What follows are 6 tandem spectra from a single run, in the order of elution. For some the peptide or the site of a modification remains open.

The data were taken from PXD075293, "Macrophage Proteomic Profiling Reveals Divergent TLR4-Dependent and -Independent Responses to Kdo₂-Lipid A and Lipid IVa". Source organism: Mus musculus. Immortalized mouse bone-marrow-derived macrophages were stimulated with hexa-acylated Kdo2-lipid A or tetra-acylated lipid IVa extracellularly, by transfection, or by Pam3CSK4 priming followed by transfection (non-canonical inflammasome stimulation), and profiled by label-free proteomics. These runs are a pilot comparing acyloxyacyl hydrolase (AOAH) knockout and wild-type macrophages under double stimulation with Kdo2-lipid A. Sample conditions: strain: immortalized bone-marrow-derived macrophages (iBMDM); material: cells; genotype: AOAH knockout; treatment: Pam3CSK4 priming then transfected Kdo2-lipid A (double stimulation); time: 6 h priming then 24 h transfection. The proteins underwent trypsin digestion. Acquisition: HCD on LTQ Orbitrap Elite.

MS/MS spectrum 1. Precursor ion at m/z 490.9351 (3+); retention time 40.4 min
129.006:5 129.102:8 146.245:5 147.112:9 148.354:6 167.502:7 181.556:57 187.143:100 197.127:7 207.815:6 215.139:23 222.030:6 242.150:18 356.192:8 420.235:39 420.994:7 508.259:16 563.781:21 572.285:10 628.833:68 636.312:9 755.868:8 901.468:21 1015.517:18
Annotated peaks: y1 = 147.112, y7 = 901.468, y8 = 1015.517, y8^2 = 508.259, y9^2 = 572.285, y10^2 = 628.833, b2 = 215.139, y1-H2O = 129.102, y9-NH3^2 = 563.781, b2-H2O = 197.127, a2 = 187.143, int IQ = 242.150, int IQN = 356.192
Proposed peptide: TIIQNPTDQQK[Carbamidomethyl]K [very low]; alternatively TIIQNPTD[Carbamidomethyl]QQKK [very low]

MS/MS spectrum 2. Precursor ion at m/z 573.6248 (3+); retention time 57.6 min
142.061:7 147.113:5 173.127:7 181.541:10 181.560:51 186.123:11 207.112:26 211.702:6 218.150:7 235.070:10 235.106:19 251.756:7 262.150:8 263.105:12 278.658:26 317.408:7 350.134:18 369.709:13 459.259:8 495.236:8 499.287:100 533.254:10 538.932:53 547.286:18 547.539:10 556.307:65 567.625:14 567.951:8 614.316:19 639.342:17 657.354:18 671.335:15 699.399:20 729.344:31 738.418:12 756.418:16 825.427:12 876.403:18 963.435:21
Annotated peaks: y1 = 147.113, y2 = 218.150, y5 = 499.287, y6 = 614.316, y7 = 729.344, y8 = 876.403, y9 = 963.435, b5 = 556.307, b5^2 = 278.658, b6 = 657.354, b7 = 756.418, b6-H2O = 639.342, b7-H2O = 738.418, b7-H2O^2 = 369.709, prec-H2O^3 = 567.625, prec-NH3^3 = 567.951, int KG = 186.123, int SF-CO = 207.112, int SF = 235.106, int SFD = 350.134
Proposed peptide: [Carbamidomethyl]-LKGEATVSFDDPPSAK [low]; alternatively LK[Carbamidomethyl]GEATVSFDDPPSAK [very low]; alternatively LKGE[Carbamidomethyl]ATVSFDDPPSAK [very low]

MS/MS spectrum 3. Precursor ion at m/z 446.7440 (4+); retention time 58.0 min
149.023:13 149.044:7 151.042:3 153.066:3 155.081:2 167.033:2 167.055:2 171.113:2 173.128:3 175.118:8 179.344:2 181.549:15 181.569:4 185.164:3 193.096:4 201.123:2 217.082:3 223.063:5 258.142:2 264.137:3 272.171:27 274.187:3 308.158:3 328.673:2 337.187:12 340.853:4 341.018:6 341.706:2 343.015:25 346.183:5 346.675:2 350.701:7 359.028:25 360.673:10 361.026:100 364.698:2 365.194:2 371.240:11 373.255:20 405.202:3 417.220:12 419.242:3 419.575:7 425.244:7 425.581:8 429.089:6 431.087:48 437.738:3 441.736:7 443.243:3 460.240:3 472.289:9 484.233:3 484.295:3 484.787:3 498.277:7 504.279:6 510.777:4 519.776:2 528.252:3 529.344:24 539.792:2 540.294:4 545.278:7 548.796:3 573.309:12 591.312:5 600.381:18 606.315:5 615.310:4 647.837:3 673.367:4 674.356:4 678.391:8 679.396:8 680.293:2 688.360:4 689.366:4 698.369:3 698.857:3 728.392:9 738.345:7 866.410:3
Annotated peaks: y1 = 175.118, y2 = 272.171, y3 = 371.240, y4 = 472.289, y6 = 688.360, b5 = 615.310, b5^2 = 308.158, b6 = 728.392, b6^2 = 364.698, b8^2 = 441.736, b9^2 = 498.277, b10^2 = 548.796, b11^2 = 606.315, y8-NH3^2 = 443.243, y10-H2O^2 = 519.776, b10-H2O^2 = 539.792, b10-NH3^2 = 540.294, b12-H2O^2 = 647.837, b13-NH3^2 = 698.857
Proposed peptide: KGEK[Carbamidomethyl]DIPGLTDTTVPR [very low]; alternatively K[Carbamidomethyl]GEKDIPGLTDTTVPR [very low]; alternatively [Carbamidomethyl]-KGEKDIPGLTDTTVPR [very low]; alternatively KGE[Carbamidomethyl]KDIPGLTDTTVPR [very low]

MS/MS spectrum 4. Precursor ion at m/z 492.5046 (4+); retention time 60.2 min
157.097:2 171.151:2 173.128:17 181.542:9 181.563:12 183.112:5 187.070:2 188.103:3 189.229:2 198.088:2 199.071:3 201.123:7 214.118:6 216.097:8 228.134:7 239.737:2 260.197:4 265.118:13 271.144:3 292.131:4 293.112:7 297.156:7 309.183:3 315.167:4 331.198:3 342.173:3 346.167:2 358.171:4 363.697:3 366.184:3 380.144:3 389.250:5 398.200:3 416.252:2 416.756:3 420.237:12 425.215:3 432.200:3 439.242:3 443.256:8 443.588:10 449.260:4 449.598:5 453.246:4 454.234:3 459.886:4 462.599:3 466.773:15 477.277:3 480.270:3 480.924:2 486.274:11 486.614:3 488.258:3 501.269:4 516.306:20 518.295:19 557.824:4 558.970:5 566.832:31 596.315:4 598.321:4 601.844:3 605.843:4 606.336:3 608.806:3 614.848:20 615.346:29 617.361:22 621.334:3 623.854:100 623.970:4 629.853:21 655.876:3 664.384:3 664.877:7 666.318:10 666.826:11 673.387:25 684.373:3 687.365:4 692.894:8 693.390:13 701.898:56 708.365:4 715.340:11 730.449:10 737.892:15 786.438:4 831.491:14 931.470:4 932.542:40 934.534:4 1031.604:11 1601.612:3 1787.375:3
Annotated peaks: y2 = 260.197, y6^2 = 331.198, y11^2 = 629.853, y11^3 = 420.237, y12^2 = 687.365, y13^2 = 737.892, y15^3 = 558.970, b2 = 293.112, b3 = 380.144, y11-NH3^2 = 621.334, a2 = 265.118
Proposed peptide: YESLTDPSK[Carbamidomethyl]LDSGKELK [very low]; alternatively YESLTDPSKLD[Carbamidomethyl]SGKELK [very low]

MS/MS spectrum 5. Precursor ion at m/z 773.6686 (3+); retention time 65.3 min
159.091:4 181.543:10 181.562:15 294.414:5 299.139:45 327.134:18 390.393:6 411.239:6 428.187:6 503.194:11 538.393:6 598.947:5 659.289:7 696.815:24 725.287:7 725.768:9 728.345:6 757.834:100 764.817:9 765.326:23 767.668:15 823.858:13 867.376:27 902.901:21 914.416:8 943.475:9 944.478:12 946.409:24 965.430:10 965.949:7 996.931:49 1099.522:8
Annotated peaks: y8 = 1099.522, y13^2 = 823.858, y14^2 = 867.376, y15^2 = 902.901, y16^2 = 946.409, y17^2 = 996.931, b2 = 327.134, b3 = 428.187, y16-CH4SO^2 = 914.416, a2 = 299.139, prec-H2O^3 = 767.668
Proposed peptide: YYTSASGDEM[Oxidation]VSLK[Carbamidomethyl]DYC[Carbamidomethyl]TR [very low]; alternatively YYTSASGDEM[Oxidation]VSLKD[Carbamidomethyl]YC[Carbamidomethyl]TR [very low]

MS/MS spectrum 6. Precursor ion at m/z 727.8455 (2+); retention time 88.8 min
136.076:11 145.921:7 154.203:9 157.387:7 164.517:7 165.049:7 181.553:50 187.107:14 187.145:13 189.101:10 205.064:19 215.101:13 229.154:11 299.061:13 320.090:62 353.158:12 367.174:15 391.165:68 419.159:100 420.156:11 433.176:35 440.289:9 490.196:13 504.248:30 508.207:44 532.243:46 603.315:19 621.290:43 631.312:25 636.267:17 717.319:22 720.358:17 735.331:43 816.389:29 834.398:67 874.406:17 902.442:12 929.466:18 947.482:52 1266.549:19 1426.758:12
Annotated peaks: y6 = 621.290, y7 = 720.358, b5 = 508.207, b6 = 636.267, b7 = 735.331, b8 = 834.398, b9 = 947.482, y4-H2O = 433.176, b5-H2O = 490.196, b7-H2O = 717.319, b8-H2O = 816.389, b9-H2O = 929.466, int DV-CO = 187.107, int GM[Oxidation] = 205.064, int DV = 215.101, int GM[Oxidation]D = 320.090, int GM[Oxidation]DV = 419.159, int QVVI = 440.289, imm(Y) = 136.076
Proposed peptide: AGYTDQVVIGM[Oxidation]DVA [high]
Elemental formula: C62H99N15O23S
Calculated monoisotopic mass: 1453.6759 Da
Bond coverage: 5 of 13
Organism: Mus musculus